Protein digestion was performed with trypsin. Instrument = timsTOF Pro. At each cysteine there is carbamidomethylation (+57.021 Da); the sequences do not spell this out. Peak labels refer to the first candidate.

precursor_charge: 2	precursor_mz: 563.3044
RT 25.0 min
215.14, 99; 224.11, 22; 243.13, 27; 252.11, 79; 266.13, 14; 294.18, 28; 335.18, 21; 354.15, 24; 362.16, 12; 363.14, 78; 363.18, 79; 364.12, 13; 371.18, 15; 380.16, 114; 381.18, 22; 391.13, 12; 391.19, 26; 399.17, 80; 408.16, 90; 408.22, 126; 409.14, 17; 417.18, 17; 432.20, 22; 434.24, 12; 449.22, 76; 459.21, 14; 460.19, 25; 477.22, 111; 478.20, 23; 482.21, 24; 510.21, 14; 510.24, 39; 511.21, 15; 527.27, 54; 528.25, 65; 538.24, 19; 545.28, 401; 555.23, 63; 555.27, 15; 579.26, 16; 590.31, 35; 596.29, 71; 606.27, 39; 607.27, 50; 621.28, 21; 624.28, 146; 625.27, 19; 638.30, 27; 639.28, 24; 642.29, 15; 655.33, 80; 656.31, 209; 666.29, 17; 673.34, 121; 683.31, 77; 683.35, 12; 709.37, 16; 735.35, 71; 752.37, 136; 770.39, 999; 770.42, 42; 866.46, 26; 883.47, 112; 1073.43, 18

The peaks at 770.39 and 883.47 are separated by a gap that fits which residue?
Measured gap 113.08 versus residue mass 113.08: a match to leucine or isoleucine (L/I).

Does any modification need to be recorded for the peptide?
The answer is no.

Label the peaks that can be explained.
215.14 [a2]; 224.11 [internal-HN-CO]; 243.13 [b2]; 252.11 [internal-HN]; 266.13 [internal-QH]; 294.18 [y2]; 363.18 [internal-PQH]; 380.16 [internal-QHN]; 391.19 [y3-NH3]; 399.17 [internal-HNF]; 408.22 [y3]; 477.22 [internal-PQHN]; 527.27 [y4-H2O]; 528.25 [y4-NH3]; 545.28 [y4]; 624.28 [internal-PQHNF]; 656.31 [y5-NH3]; 673.34 [y5]; 770.39 [y6]; 883.47 [y7]

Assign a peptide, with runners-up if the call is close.
#1 EIIPQHNFK: 99%

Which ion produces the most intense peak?
m/z 770.39 is labelled y6, which refers to the last 6 residues (PQHNFK), charge 1+.

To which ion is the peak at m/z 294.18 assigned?
m/z 294.18 is assigned as y2, that is, the last 2 residues (FK), charge 1+.

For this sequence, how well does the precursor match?
Expected m/z 563.3062; deviation -3.2 ppm.